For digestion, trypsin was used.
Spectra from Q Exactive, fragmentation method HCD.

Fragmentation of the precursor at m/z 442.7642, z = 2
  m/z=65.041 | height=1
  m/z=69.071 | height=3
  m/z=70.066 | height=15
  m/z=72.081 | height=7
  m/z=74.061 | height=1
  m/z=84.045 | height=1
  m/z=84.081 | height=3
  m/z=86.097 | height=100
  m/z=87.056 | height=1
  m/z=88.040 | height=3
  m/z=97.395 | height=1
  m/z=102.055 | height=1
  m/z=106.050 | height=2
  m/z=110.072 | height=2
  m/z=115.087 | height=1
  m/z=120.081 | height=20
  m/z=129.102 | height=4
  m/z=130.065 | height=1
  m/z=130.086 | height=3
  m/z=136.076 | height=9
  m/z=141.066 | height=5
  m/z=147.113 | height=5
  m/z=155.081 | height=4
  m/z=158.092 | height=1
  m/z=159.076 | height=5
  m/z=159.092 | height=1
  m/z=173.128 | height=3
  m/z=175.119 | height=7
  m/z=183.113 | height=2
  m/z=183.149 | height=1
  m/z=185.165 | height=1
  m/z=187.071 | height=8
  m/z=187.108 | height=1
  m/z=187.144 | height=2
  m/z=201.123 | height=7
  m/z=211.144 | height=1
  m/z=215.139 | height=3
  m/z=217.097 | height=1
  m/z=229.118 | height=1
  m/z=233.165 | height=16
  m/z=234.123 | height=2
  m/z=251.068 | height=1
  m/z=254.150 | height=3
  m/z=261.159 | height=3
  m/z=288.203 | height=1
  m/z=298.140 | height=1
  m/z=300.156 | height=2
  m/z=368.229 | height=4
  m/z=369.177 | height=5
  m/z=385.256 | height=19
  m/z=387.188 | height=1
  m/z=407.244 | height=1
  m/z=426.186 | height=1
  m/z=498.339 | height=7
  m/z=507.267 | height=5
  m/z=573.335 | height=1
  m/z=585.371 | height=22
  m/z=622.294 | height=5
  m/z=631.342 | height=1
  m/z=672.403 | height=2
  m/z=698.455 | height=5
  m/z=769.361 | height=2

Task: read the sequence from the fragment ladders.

The precursor has m/z 442.7642 and charge 2+, which gives a neutral mass of 883.514 Da.

y-ion ladder, read starting at the C-terminus, from H2O plus a proton (19.018):
y1 175.119: +156.101 = R
y2 288.203: +113.084 = L/I
y3 385.256: +97.053 = P
y4 498.339: +113.083 = L/I
y5 585.371: +87.032 = S
y6 698.455: +113.084 = L/I
Subtracting the last y ion from MH+: 186.07 = possibly W, or A + D, or E + G

The b ions, taken from the N-terminus, build up from a proton (1.007):
b? 187.071: +186.064 = possibly W, or A + D, or E + G
b? 300.156: +113.085 = L/I
b? 387.188: +87.032 = S

Partial sequence: <186.064>LSLPLR. L = Leu or Ile.

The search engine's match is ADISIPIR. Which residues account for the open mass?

AD weighs 186.064, for the gap of 186.064.
Whole peptide: calculated 883.513 Da, measured 883.514.

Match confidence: 0.99
Labelled peaks: 175.119 is y1; 288.203 is y2; 385.256 is y3; 498.339 is y4; 585.371 is y5; 698.455 is y6; 407.244 is y7(2+); 187.071 is b2; 300.156 is b3; 387.188 is b4; 158.092 is y1-17; 368.229 is y3-17; 369.177 is b4-18; 159.076 is a2; 173.128 is internal IS-28; 183.113 is internal IS-18; 183.149 is internal IP-28; 201.123 is internal IS; 211.144 is internal IP; 229.118 is internal DI; 70.066 is imm P; 86.097 is imm L/I; 88.040 is imm D